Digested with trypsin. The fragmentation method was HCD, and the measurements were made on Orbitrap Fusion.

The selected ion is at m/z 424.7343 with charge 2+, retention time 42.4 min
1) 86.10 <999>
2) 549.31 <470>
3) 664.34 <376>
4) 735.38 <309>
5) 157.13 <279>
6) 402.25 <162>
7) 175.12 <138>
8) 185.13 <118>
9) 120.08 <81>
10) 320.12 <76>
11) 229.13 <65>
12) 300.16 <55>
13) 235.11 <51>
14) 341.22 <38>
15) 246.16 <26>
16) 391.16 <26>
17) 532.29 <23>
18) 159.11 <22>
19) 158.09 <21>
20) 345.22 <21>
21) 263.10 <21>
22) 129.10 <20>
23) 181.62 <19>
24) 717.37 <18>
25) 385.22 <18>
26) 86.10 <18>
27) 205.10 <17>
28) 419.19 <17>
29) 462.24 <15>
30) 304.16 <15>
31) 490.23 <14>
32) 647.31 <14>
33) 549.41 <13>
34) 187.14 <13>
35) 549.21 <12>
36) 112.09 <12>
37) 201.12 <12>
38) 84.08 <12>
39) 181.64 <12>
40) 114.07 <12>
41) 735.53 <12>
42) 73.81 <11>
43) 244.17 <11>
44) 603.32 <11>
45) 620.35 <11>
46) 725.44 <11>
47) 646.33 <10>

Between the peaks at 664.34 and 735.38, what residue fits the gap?
The separation is 71.04, consistent with alanine (A) at residue mass 71.04.

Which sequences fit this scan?
1. IADFGVAR [99%]

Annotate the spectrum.
| m/z | ion |
|---|---|
| 86.10 | immonium L/I |
| 112.09 | immonium R-NH3 |
| 120.08 | immonium F |
| 157.13 | a2 |
| 158.09 | y1-NH3 |
| 175.12 | y1 |
| 185.13 | b2 |
| 205.10 | int(FG) |
| 229.13 | y2-NH3 |
| 235.11 | int(DF-CO) |
| 246.16 | y2 |
| 263.10 | int(DF) |
| 300.16 | b3 |
| 304.16 | int(FGV) |
| 320.12 | int(DFG) |
| 345.22 | y3 |
| 385.22 | y4-NH3 |
| 391.16 | int(ADFG) |
| 402.25 | y4 |
| 419.19 | int(DFGV) |
| 532.29 | y5-NH3 |
| 549.31 | y5 |
| 646.33 | y6-H2O |
| 647.31 | y6-NH3 |
| 664.34 | y6 |
| 717.37 | y7-H2O |
| 735.38 | y7 |

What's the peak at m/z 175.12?
Ion y1 is the peak at m/z 175.12: the last residue (R), charge 1+.

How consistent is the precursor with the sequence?
Error -1.4 ppm vs. calculated m/z 424.7349.